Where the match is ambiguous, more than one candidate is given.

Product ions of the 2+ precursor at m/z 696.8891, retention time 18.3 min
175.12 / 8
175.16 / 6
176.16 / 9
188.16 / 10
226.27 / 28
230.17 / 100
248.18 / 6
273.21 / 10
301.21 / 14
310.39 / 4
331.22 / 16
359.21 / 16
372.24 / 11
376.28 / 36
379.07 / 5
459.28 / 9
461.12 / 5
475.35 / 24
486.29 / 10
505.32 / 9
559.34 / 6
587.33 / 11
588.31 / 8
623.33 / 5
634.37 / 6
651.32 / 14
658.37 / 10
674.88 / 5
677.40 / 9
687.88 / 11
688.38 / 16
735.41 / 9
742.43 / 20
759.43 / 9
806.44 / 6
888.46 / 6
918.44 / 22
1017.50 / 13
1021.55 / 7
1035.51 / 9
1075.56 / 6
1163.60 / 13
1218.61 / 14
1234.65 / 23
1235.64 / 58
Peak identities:
376.28 y1
505.32 y2
634.37 y3
735.41 y4
806.44 y5
1021.55 y7
301.21 b1
372.24 b2
486.29 b3
587.33 b4
658.37 b5
759.43 b6
888.46 b7
1017.50 b8
1075.56 y8-NH3
273.21 a1
559.34 a4
687.88 p-H2O++
688.38 p-NH3++
230.17 cleaved tag
Proposed sequence: [+229.1629]-AANTATEEK[+229.1629], very high
Formula: C53[13C]8H103N13[15N]2O21 | Matched intensity: 47% | Taxon: Homo sapiens

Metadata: Organism: Homo sapiens. The sample: strain: SaOS-2; material: osteosarcoma cells; tmt mix: MST4 overexpression and empty vector control, three replicates each. Proteins were cut into peptides with trypsin. Fragmentation: HCD; instrument: Orbitrap Fusion.